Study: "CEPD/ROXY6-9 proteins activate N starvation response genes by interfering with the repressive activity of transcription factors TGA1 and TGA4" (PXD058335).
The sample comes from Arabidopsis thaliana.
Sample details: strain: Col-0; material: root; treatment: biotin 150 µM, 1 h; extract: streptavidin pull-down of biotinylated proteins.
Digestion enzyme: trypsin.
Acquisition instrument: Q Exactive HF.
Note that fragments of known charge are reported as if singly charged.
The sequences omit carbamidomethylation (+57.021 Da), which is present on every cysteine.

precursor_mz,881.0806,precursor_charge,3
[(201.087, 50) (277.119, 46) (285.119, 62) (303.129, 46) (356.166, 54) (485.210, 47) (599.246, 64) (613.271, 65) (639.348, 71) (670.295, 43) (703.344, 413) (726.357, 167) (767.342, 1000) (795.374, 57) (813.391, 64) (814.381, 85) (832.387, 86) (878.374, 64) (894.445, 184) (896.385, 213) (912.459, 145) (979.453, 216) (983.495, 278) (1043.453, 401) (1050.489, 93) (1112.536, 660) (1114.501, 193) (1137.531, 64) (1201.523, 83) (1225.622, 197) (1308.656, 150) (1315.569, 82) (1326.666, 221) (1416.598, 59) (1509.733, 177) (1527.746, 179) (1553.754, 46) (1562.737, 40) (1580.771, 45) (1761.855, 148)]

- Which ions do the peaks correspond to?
  599.246 → y5
670.295 → y6 +A
767.342 → y7 +P
896.385 → y8 +E
1043.453 → y9 +F
1114.501 → y10 +A
1201.523 → y11 +S
1315.569 → y12 +N
1416.598 → y13 +T
356.166 → b3 +AFH
485.210 → b4 +E
613.271 → b5 +Q
726.357 → b6 +L
813.391 → b7 +S
912.459 → b8 +V
983.495 → b9 +A
1112.536 → b10 +E
1225.622 → b11 +I
1326.666 → b12 +T
1527.746 → b14 +NS
703.344 → y7-CH4SO
832.387 → y8-CH4SO
878.374 → y8-H2O
979.453 → y9-CH4SO
1050.489 → y10-CH4SO
1137.531 → y11-CH4SO
795.374 → b7-H2O
894.445 → b8-H2O
1308.656 → b12-H2O
1509.733 → b14-H2O
1580.771 → b15-H2O
201.087 → internal-AE
277.119 → internal-FE
285.119 → internal-TNS-H2O
303.129 → internal-TNS

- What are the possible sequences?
  AFHEQLSVAEITNSAFEPASM[+15.9949]M[+15.9949]AK, probability 99%

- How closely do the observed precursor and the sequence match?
  Taking 881.0806 as the calculated m/z, the error equals 0.0 ppm.